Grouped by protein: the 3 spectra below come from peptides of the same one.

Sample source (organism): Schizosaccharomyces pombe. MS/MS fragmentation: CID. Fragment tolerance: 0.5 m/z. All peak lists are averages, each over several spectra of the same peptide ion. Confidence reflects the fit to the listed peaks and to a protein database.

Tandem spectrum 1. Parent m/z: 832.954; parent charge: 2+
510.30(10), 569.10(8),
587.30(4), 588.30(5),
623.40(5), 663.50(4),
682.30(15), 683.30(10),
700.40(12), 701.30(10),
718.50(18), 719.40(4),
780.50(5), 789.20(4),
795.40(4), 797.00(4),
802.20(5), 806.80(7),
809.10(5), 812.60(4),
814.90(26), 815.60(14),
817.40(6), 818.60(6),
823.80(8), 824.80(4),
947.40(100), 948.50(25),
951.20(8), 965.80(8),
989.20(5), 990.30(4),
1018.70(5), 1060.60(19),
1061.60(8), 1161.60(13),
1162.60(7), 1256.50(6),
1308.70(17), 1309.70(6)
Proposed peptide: ENIFTLPNLLTFSR [99%]
What each peak is: 947.40 -> y(8), 948.50 -> y(8) isotope, 1060.60 -> y(9), 718.50 -> b(6), 1308.70 -> y(11), 815.60 -> b(7), 1161.60 -> y(10), 700.40 -> b(6)-H2O, 510.30 -> y(4), 1061.60 -> y(9) isotope, 1162.60 -> y(10) isotope, 1309.70 -> y(11) isotope, 1256.50 -> b(11), 588.30 -> b(5)-NH3, 623.40 -> y(5), 587.30 -> b(5)-H2O

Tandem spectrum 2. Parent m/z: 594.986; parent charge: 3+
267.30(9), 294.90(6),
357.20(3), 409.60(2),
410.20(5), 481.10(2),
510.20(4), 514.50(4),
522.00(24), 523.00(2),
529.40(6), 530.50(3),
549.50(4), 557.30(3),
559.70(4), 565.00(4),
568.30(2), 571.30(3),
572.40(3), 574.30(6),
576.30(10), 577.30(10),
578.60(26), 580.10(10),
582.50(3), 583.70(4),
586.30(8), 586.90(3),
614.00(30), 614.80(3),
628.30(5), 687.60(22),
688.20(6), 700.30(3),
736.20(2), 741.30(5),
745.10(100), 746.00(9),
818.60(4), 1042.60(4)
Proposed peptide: FFDFAIPTTELKPTR [99%]
What each peak is: 745.10 -> y(13)++, 614.00 -> y(11)++, 578.60 -> y(10)++, 522.00 -> y(9)++, 687.60 -> y(12)++, 576.30 -> b(10)-H2O++, 410.20 -> b(3), 741.30 -> b(6), 628.30 -> b(5), 1042.60 -> y(9), 818.60 -> y(14)++, 557.30 -> b(4)

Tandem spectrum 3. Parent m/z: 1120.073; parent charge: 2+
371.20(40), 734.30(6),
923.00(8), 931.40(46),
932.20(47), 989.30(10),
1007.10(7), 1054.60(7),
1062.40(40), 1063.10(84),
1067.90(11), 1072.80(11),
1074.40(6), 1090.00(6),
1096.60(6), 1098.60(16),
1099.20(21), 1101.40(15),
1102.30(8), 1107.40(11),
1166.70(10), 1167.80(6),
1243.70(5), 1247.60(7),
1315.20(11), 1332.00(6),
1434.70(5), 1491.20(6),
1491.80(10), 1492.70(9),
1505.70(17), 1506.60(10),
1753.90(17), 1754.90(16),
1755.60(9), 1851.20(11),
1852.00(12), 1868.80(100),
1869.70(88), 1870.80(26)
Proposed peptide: DFDVTRPIEAVFTYVDPVR [99%]
What each peak is: 1868.80 -> b(16), 1869.70 -> b(16) isotope, 931.40 -> y(16)++, 1062.40 -> y(18)++, 371.20 -> y(3), 1753.90 -> b(15), 1505.70 -> y(13), 1754.90 -> b(15) isotope, 989.30 -> y(17)++, 1506.60 -> y(13) isotope, 1166.70 -> y(10), 1491.80 -> b(13), 1492.70 -> b(13) isotope, 1167.80 -> y(10) isotope, 734.30 -> b(6), 1243.70 -> b(11)

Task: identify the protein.
Cardiolipin synthase (CMP-forming) / mitochondrial hydrolase fusion protein (crd1, O13899).

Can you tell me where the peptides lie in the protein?
DFDVTRPIEAVFTYVDPVR (173-191), ENIFTLPNLLTFSR (396-409), FFDFAIPTTELKPTR (517-531).

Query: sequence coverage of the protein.
48 of 595 residues; coverage 8%.